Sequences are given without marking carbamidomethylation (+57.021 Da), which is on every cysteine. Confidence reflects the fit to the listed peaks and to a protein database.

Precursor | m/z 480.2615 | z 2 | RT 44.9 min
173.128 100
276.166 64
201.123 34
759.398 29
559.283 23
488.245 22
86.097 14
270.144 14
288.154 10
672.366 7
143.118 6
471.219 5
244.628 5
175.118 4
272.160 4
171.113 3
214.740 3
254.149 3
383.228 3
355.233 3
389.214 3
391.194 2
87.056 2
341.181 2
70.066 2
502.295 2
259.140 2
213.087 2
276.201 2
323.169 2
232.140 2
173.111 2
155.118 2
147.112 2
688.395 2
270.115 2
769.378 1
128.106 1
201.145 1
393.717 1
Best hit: SLSTPPTTR (confidence 80%)
What each peak is: imm. P 70.07; imm. L/I 86.10; a2 173.13; y1 175.12; b2 201.12; y2-NH3 259.14; b3-H2O 270.14; y2 276.17; b3 288.15; y6 672.37; y7 759.40

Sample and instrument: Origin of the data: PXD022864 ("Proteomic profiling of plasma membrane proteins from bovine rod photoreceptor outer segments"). Organisms in this study: Bos taurus and Mus musculus. Recorded for this sample: material: retina serial section; section number: 1. The enzyme used for digestion was trypsin. Fragmentation: HCD; instrument: Q Exactive HF.